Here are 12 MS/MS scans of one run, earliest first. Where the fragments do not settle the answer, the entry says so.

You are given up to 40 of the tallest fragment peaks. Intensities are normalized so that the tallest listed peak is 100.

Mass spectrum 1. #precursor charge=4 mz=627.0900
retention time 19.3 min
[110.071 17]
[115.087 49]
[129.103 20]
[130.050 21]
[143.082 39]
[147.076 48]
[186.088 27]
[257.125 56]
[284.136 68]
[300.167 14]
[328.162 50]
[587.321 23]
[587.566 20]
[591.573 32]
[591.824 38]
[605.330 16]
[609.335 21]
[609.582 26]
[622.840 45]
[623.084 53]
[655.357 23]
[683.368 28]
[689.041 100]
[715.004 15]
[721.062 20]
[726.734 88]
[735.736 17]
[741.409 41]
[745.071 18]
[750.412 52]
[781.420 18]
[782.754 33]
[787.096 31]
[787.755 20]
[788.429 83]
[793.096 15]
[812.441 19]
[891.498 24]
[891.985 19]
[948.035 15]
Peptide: AANAITKNNDLVRKRRVEGDHQ (90%)
PTMs: none | Precursor error: -0.4 ppm | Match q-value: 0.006 | Order not shown by the fragments: K7-D20
Marked peaks:
[110.071 17] = imm(H)
[115.087 49] = a2
[129.103 20] = ?
[130.050 21] = y1-NH3
[143.082 39] = b2
[147.076 48] = y1
[186.088 27] = AN internal
[257.125 56] = b3
[284.136 68] = y2
[300.167 14] = a4
[328.162 50] = b4
[587.321 23] = ?
[587.566 20] = ?
[591.573 32] = y20^4+
[591.824 38] = y20^4+ isotope
[605.330 16] = ?
[609.335 21] = y21^4+
[609.582 26] = y21^4+ isotope
[622.840 45] = precursor-NH3^4+
[623.084 53] = ?
[655.357 23] = y16^3+
[683.368 28] = ?
[689.041 100] = y17^3+
[715.004 15] = ?
[721.062 20] = ?
[726.734 88] = y18^3+
[735.736 17] = ?
[741.409 41] = b20^3+
[745.071 18] = ?
[750.412 52] = y19^3+
[781.420 18] = ?
[782.754 33] = ?
[787.096 31] = b21^3+
[787.755 20] = ?
[788.429 83] = y20^3+
[793.096 15] = ?
[812.441 19] = ?
[891.498 24] = ?
[891.985 19] = ?
[948.035 15] = ?

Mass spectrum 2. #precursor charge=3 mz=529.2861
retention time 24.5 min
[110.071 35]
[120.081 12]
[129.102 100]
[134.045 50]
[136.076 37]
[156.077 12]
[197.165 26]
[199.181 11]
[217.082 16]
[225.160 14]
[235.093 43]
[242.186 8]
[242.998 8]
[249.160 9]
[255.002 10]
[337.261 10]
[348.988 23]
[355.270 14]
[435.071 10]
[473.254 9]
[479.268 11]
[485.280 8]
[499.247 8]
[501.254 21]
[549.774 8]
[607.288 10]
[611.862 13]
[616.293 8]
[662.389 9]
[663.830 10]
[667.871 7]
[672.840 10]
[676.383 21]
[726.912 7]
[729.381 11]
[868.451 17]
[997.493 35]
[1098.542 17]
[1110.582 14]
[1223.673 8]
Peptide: KLLPERKEVEETD (99%)
PTMs: none | Precursor error: +0.4 ppm | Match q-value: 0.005 | Order not shown by the fragments: P4-E10
Marked peaks:
[110.071 35] = ?
[120.081 12] = ?
[129.102 100] = ?
[134.045 50] = y1
[136.076 37] = ?
[156.077 12] = ?
[197.165 26] = ?
[199.181 11] = ?
[217.082 16] = y2-H2O
[225.160 14] = b2-NH3
[235.093 43] = y2
[242.186 8] = b2
[242.998 8] = ?
[249.160 9] = ?
[255.002 10] = ?
[337.261 10] = b3-H2O
[348.988 23] = ?
[355.270 14] = b3
[435.071 10] = ?
[473.254 9] = ?
[479.268 11] = ?
[485.280 8] = ?
[499.247 8] = ?
[501.254 21] = ?
[549.774 8] = ?
[607.288 10] = y10-H2O^2+
[611.862 13] = b10^2+
[616.293 8] = y10^2+
[662.389 9] = ?
[663.830 10] = y11-H2O^2+
[667.871 7] = b11-NH3^2+
[672.840 10] = y11^2+
[676.383 21] = b11^2+
[726.912 7] = b12^2+
[729.381 11] = y12^2+
[868.451 17] = ?
[997.493 35] = ?
[1098.542 17] = ?
[1110.582 14] = ?
[1223.673 8] = ?

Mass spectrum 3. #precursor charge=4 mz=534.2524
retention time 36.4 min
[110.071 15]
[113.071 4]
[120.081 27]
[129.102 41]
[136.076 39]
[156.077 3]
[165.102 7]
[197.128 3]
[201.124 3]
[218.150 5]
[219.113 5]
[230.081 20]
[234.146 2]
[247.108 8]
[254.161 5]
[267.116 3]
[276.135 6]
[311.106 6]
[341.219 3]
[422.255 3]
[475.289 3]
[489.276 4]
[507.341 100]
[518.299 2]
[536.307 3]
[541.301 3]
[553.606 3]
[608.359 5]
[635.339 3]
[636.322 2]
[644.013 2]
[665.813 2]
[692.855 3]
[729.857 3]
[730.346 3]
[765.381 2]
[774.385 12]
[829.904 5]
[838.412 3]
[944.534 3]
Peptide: no reliable match

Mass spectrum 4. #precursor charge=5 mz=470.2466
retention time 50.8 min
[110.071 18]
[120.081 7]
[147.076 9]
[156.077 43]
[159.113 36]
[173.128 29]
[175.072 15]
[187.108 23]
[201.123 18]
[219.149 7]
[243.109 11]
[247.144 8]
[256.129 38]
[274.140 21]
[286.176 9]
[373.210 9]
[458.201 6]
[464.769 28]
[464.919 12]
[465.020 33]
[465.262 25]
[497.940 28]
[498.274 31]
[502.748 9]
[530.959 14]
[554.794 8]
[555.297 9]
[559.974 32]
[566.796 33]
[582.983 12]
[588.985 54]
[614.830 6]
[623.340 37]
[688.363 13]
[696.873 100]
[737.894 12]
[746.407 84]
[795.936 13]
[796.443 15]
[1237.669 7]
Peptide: none found

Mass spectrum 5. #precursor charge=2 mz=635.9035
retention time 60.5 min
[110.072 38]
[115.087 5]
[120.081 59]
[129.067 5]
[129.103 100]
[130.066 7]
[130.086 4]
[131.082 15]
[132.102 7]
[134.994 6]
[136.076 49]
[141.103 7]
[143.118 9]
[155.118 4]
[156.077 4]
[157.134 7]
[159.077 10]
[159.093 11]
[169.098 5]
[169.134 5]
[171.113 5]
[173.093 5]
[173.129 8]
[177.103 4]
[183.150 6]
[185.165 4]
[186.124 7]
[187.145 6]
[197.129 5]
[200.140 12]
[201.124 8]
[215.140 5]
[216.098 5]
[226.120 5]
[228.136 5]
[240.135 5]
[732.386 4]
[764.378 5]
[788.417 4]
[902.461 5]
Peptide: unassigned

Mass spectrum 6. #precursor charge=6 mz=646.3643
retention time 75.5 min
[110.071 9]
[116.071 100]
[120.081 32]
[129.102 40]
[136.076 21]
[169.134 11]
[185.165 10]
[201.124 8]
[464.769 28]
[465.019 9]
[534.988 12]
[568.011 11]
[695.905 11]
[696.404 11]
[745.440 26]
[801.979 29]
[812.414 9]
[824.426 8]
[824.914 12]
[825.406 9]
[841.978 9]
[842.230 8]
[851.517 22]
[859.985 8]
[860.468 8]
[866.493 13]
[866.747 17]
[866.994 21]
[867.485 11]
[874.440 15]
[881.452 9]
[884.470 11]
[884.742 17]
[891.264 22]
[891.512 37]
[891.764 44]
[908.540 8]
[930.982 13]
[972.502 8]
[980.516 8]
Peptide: unassigned

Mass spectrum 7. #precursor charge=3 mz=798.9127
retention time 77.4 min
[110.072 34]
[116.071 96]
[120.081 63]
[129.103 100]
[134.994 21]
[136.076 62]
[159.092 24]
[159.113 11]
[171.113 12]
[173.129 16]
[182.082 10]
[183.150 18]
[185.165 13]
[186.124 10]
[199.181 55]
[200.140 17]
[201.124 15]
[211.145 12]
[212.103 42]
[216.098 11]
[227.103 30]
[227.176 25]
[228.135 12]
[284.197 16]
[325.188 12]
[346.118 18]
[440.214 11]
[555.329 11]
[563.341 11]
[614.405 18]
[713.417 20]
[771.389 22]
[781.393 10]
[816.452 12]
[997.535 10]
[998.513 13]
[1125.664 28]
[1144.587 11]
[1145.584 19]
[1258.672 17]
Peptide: no peptide assigned

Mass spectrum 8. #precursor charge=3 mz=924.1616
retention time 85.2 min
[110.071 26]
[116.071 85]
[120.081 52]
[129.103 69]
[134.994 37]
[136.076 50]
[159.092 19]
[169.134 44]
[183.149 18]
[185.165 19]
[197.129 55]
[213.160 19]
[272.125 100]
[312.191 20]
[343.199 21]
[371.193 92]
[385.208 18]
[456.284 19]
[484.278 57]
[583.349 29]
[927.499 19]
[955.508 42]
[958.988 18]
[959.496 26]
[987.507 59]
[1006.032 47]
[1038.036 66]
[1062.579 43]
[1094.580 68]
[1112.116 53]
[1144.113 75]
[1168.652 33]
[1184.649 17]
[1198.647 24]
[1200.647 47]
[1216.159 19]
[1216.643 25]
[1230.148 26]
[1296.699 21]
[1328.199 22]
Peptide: no reliable match

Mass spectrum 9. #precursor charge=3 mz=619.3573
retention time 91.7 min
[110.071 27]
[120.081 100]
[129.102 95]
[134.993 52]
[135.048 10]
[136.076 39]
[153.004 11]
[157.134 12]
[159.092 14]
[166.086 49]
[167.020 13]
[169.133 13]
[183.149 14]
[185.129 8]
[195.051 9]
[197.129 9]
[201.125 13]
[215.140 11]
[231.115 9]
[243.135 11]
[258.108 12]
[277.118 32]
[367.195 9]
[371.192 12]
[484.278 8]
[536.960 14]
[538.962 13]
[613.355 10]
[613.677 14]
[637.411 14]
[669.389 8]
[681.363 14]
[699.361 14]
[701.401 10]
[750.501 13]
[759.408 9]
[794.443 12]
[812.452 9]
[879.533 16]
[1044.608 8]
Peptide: QEILSQLPIKQGLLEF (90%)
PTMs: none | Precursor error: +2.5 ppm | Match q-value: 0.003 | Order not shown by the fragments: Q1-E2, S5-Q6, P8-E15
Marked peaks:
[110.071 27] = ?
[120.081 100] = imm(F)
[129.102 95] = ?
[134.993 52] = ?
[135.048 10] = ?
[136.076 39] = ?
[153.004 11] = ?
[157.134 12] = ?
[159.092 14] = ?
[166.086 49] = y1
[167.020 13] = ?
[169.133 13] = ?
[183.149 14] = ?
[185.129 8] = ?
[195.051 9] = ?
[197.129 9] = ?
[201.125 13] = ?
[215.140 11] = ?
[231.115 9] = ?
[243.135 11] = ?
[258.108 12] = b2
[277.118 32] = y2-H2O
[367.195 9] = ?
[371.192 12] = b3
[484.278 8] = b4
[536.960 14] = ?
[538.962 13] = ?
[613.355 10] = precursor-H2O^3+
[613.677 14] = precursor-NH3^3+
[637.411 14] = ?
[669.389 8] = ?
[681.363 14] = b6-H2O
[699.361 14] = b6
[701.401 10] = ?
[750.501 13] = ?
[759.408 9] = ?
[794.443 12] = b7-H2O
[812.452 9] = b7
[879.533 16] = ?
[1044.608 8] = y9

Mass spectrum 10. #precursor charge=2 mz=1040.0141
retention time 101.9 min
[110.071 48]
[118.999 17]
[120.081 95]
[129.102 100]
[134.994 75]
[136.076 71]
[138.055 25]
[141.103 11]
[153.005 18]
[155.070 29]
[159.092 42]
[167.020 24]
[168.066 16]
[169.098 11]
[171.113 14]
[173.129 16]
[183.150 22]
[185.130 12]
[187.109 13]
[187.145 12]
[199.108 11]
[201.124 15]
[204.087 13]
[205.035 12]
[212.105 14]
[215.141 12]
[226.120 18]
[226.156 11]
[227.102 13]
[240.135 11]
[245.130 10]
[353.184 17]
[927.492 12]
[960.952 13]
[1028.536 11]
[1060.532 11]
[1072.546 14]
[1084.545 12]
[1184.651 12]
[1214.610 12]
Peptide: no confident match

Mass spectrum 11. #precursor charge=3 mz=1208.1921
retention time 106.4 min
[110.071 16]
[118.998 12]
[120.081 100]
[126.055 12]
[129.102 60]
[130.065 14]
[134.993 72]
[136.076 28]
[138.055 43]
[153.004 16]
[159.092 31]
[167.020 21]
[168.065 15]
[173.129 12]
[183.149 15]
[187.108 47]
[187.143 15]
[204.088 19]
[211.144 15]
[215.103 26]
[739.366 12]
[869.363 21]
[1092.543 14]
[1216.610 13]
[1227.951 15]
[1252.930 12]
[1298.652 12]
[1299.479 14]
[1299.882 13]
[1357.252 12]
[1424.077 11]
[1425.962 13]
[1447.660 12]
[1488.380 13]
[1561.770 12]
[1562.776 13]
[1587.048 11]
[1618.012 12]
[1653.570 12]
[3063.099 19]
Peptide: unassigned

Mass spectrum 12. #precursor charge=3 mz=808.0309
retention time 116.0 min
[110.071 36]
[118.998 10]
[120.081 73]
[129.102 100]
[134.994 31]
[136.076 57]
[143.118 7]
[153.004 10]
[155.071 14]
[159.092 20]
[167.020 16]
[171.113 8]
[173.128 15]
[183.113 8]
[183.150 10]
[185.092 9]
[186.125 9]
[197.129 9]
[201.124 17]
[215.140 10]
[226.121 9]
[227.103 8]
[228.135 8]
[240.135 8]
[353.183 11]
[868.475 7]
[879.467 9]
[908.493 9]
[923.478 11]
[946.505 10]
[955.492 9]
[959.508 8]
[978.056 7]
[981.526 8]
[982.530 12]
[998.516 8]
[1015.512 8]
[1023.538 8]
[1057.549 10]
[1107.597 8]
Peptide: unidentified

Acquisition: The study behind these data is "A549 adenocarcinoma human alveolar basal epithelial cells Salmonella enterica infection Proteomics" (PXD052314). Species in the dataset: Escherichia coli and Homo sapiens. Experimental condition: strain: A549; material: cells. A protease was not used on the sample before the peptides were measured. Instrument: Orbitrap Exploris 480 (fragmentation by HCD).